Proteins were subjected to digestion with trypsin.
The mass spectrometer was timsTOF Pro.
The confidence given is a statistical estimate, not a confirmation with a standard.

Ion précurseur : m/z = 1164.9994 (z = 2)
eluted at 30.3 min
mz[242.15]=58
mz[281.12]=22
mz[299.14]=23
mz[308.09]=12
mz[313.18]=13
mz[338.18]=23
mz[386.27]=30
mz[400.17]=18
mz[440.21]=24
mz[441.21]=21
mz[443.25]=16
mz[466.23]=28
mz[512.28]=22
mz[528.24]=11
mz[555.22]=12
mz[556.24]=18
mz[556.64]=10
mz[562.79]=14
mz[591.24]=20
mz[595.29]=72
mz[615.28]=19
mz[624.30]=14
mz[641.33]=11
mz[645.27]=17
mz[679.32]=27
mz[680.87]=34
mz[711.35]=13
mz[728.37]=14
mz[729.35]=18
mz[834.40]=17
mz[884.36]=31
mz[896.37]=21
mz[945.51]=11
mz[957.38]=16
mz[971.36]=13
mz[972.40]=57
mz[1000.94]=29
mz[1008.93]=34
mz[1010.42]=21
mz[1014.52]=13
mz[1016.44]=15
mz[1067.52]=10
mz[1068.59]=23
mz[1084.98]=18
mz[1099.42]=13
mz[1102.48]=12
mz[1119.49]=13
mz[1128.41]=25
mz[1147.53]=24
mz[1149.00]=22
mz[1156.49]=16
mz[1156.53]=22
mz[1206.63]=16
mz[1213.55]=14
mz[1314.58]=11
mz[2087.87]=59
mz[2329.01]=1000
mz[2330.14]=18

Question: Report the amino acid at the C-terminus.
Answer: Arginine, R.

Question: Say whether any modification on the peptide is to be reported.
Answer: Yes, it carries carbamidomethylation on C9 and carbamidomethylation on C15.

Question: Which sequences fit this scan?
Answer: LQAAQESQC(cam)TLQSEC(cam)EQYR
Chance of being right: 99%
Not ruled out: none found

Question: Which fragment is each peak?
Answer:
- 2329.01: precursor
- 595.29: y4
- 2087.87: y17
- 1008.93: y16(2+)
- 884.36: y6
- 466.23: y3
- 338.18: y2
- 512.28: b5
- 1156.49: precursor-NH3(2+)
- 1016.44: b9
- 624.30: b6-NH3
- 1213.55: b11-NH3
- 728.37: b7
- 313.18: b3
- 641.33: b6

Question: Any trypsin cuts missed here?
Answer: There are none.

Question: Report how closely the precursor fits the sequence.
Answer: Error in ppm: -11.5 (calculated m/z 1165.0128).